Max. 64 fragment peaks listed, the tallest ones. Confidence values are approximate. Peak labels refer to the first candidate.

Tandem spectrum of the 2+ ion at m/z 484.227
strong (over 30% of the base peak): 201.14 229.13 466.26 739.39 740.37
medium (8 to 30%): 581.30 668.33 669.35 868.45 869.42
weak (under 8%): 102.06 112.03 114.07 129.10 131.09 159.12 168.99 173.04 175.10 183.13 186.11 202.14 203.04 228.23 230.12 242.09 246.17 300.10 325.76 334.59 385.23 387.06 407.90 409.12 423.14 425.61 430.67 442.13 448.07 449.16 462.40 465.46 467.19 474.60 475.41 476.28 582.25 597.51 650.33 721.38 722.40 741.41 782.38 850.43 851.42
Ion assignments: 175.10 y1, 246.17 y2, 409.12 y3, 466.26 y4, 581.30 y5, 668.33 y6, 739.39 y7, 868.45 y8, 229.13 b2, 300.10 b3, 721.38 y7-H2O, 850.43 y8-H2O, 201.14 a2, 467.19 y4 M+1, 582.25 y5 M+1, 669.35 y6 M+1, 740.37 y7 M+1, 869.42 y8 M+1
Putative peptide: VEASDGYAR, probability 99%
Mods: none
Calculated monoisotopic mass: 966.4407 Da
Explained intensity: 86%
Backbone bonds with an ion: 8 of 8
Species: Ruminiclostridium cellulolyticum
Observed mass: 966.439 Da
Specificity: one end was not made by the enzyme
Order taken from the database: none

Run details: Sample details: organism: Ruminiclostridium cellulolyticum + Desulfovibrio vulgaris + Methanospirillum hungatei + Methanosaeta concilii; strain: H10 + Hildenborough + JF-1 + GP6; material: cells (quad-culture cell pellet); medium: modified VM medium with 10 g/L cellulose. The protease used was trypsin. The spectra come from LTQ Orbitrap Elite, and fragmentation was by HCD. Fragments were measured at unit resolution, so match them within 0.5 m/z.